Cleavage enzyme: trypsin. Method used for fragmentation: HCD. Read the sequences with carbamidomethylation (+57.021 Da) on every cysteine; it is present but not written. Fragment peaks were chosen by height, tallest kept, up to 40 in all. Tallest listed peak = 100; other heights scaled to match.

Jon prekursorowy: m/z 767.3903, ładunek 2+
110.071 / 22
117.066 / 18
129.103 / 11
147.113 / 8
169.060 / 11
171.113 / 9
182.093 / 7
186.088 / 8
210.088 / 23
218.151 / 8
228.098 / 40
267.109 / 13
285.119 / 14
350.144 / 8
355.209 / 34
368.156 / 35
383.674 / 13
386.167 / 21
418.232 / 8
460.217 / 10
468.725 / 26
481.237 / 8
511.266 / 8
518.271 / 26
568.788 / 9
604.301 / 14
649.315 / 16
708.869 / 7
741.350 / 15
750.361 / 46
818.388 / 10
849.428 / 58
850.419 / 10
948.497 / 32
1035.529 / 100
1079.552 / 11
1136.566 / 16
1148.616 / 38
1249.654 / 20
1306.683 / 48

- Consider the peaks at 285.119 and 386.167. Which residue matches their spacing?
  Gap 101.048: threonine (T), residue mass 101.048.

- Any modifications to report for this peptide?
  Affirmative: acetylation on the N-terminus.

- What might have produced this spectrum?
  [Acetyl]-GQGTLSVVTMYHAK
Confidence in the match: firm, 99%

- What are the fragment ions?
  * 110.07 = Imm-H
* 129.10 = y1-H2O
* 147.11 = y1
* 186.09 = int(QG)
* 210.09 = b2-H2O
* 218.15 = y2
* 228.10 = b2
* 267.11 = b3-H2O
* 285.12 = b3
* 355.21 = y3
* 368.16 = b4-H2O
* 386.17 = b4
* 481.24 = b5-H2O
* 518.27 = y4
* 649.32 = y5
* 708.87 = y13-H2O²⁺
* 750.36 = y6
* 849.43 = y7
* 948.50 = y8
* 1035.53 = y9
* 1148.62 = y10
* 1249.65 = y11
* 1306.68 = y12

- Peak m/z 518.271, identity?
  m/z 518.271 is y4: the last 4 residues (YHAK), charge 1+.